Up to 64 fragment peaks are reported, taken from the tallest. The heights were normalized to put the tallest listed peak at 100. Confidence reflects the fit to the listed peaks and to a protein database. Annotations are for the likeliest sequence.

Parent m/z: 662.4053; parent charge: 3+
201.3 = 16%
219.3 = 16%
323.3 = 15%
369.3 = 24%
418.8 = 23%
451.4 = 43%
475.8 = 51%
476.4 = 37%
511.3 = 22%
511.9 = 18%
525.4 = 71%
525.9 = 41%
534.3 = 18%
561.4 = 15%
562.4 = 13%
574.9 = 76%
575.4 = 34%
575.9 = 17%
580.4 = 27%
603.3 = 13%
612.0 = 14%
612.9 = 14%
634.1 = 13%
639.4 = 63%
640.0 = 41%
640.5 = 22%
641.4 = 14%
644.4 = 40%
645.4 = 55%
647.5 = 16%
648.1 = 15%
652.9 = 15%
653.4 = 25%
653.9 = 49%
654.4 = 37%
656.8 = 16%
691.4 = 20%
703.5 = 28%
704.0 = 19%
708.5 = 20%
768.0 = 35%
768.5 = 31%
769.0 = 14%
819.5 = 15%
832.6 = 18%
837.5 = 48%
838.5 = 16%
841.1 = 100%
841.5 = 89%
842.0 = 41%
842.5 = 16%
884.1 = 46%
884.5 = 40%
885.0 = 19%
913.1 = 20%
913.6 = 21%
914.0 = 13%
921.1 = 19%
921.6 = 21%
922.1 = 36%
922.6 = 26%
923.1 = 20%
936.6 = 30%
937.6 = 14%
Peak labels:
574.9 → b_5(2+)
525.4 → b_4(2+)
639.4 → b_6(2+)
475.8 → b_3(2+)
837.5 → y_4
451.4 → y_1
768.0 → b_8(2+)
936.6 → y_5
703.5 → b_7(2+)
580.4 → y_2
922.6 → a_3
369.3 → b_1(2+)
418.8 → b_2(2+)
691.4 → y_3-NH3
708.5 → y_3
656.8 → precursor-H2O(3+)
838.5 → y_4 13C
819.5 → b_2-NH3 or y_4-H2O
937.6 → y_5 13C
First choice: [iTRAQ8plex]-K[iTRAQ8plex]VNVVEQEK[iTRAQ8plex]
Match probability: 99%
Elemental formula: C67[13C]21H153N22[15N]3O25 | Precursor mass error: -7.3 ppm | Intensity explained: 34% | Backbone bonds with an ion: 8 of 8 | Observed mass: 1984.194 Da

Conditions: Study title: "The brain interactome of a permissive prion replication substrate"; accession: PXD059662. The origin of the sample is Mus musculus. Transcardiac 2% formaldehyde perfusion crosslinking; brain lysate immunoprecipitation with anti-PrP Fab (HuM-D18) beads; acid elution, TCEP reduction, 4-vinylpyridine alkylation, trypsin digestion, iTRAQ 8-plex labelling, C18 cleanup; LC-MS/MS on Orbitrap Fusion. The digesting enzyme was trypsin. The fragmentation method was CID, and the measurements were made on Orbitrap Fusion. Fragment m/z values are accurate only to about 0.5.